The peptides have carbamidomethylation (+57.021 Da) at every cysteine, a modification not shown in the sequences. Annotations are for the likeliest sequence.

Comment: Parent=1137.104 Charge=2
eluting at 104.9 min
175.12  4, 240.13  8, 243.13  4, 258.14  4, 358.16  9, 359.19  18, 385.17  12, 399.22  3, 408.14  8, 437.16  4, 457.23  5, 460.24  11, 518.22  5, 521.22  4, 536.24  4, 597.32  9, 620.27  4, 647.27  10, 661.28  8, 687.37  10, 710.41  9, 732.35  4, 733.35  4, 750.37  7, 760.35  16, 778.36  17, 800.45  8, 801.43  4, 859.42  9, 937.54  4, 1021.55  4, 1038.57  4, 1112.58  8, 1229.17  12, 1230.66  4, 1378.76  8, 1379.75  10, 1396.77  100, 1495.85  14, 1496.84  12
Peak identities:
| m/z | ion |
|---|---|
| 359.19 | y3 +PDK |
| 460.24 | y4 +T |
| 687.37 | y6 +NL |
| 800.45 | y7 +L |
| 1396.77 | y13 |
| 258.14 | b3 +VGT |
| 536.24 | b5 +YD |
| 778.36 | b7 +EL |
| 1378.76 | y13-H2O |
| 1379.75 | y13-NH3 |
| 240.13 | b3-H2O |
| 518.22 | b5-H2O |
| 647.27 | b6-H2O |
| 760.35 | b7-H2O |
| 859.42 | b8-H2O |
| 750.37 | a7 |
| 243.13 | internal EL |
| 358.16 | internal DEL |
| 385.17 | internal PTAD |
| 399.22 | internal ADLV |
| 408.14 | internal YDE |
| 437.16 | internal GTYD |
| 457.23 | internal DELV |
| 597.32 | internal PTADLV |
Possible peptides: {"VGTYDELVPTADLVLNLTPDK": "90%"}
Calculated mass: 2272.1838 Da
Bond coverage: 8 of 20
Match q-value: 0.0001
From protein: Acetohydroxy-acid reductoisomerase (PANT1444_LOCUS11805, A0A7S0ERF5)
Location: 91-111
Species: Phaeocystis antarctica
Neutral mass: 2272.193 Da
Order not shown by the fragments: V1-T3, Y4-D5, E6-L7, P9-V14, N16-L17, P19-K21

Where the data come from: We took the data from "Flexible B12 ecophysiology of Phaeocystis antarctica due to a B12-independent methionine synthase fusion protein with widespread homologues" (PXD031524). The sample was sourced from Phaeocystis antarctica. Digestion enzyme: trypsin. Measured on Q Exactive.